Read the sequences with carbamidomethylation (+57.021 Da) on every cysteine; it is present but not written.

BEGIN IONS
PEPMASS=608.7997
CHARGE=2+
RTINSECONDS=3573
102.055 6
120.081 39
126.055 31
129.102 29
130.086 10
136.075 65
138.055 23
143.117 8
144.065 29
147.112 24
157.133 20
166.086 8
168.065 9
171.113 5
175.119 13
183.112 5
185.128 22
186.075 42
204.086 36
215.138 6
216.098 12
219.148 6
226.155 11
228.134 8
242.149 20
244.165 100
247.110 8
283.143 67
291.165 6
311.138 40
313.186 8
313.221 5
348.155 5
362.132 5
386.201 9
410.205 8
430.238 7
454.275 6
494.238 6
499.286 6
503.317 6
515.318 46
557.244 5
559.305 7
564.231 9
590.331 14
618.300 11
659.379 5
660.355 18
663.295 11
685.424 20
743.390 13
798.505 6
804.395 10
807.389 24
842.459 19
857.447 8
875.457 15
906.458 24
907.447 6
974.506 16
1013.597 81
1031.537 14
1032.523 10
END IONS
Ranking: {"YFVM[Oxidation]TLSDPK": "confident, 99%"}
Mods: oxidation on M4
Error: +0.2 ppm
Share of listed intensity explained: 43%
Cleavages seen: 6 of 9
Residues whose order the peaks leave open: Y1-F2, L6-D8
Assigned peaks: 120.081 (Imm-F); 129.102 (y1-H2O); 130.086 (y1-NH3); 136.075 (Imm-Y); 147.112 (y1); 226.155 (y2-H2O); 244.165 (y2); 283.143 (a2); 311.138 (b2); 348.155 (internal-VM[Oxidation]T); 410.205 (b3); 557.244 (b4); 559.305 (y5); 660.355 (y6); 743.390 (y7-CH4SO); 807.389 (y7); 842.459 (y8-CH4SO); 906.458 (y8)

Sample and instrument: The sample was sourced from Marchantia polymorpha. Experimental condition: run type: fraction series; material: thallus with rhizoids; pooled conditions: Tak-1, Tak-2, Mpfer-1, Mpmri-1; extract: strong cation exchange fractionation; fraction: SCX fraction 5. The digest was prepared with trypsin. Acquisition: HCD on Q Exactive Plus.